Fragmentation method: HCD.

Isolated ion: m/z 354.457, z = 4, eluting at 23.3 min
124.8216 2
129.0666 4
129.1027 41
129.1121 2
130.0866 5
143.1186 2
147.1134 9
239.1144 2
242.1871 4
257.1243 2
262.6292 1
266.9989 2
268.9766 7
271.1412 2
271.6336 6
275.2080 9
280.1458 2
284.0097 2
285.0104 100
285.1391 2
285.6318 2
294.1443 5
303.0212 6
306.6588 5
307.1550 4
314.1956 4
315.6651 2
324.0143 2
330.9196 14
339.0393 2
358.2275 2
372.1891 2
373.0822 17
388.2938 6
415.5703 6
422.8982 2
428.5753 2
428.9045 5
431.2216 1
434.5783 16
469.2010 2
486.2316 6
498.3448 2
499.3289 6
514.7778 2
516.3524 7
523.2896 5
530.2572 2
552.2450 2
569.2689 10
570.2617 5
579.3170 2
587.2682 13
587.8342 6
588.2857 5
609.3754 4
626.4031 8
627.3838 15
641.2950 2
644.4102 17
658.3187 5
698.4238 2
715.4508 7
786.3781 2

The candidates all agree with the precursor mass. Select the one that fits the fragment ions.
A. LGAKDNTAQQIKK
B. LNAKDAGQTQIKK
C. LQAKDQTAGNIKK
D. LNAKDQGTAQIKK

Choice A (LGAKDNTAQQIKK). Counting the matched b and y ions gives 10 for A, 5 for B, 4 for C and 5 for D.

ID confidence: 99%
Ion assignments: [(129.1027, "y1-H2O"), (130.0866, "y1-NH3"), (143.1186, "a2"), (147.1134, "y1"), (275.2080, "y2"), (314.1956, "y5-NH3 2+"), (358.2275, "y6 2+"), (372.1891, "int GAKD"), (388.2938, "y3"), (415.5703, "y11 3+"), (434.5783, "y12 3+"), (498.3448, "y4-H2O"), (499.3289, "y4-NH3"), (514.7778, "y9-NH3 2+"), (516.3524, "y4"), (523.2896, "y9 2+"), (627.3838, "y5-NH3"), (644.4102, "y5"), (698.4238, "y6-NH3"), (715.4508, "y6")]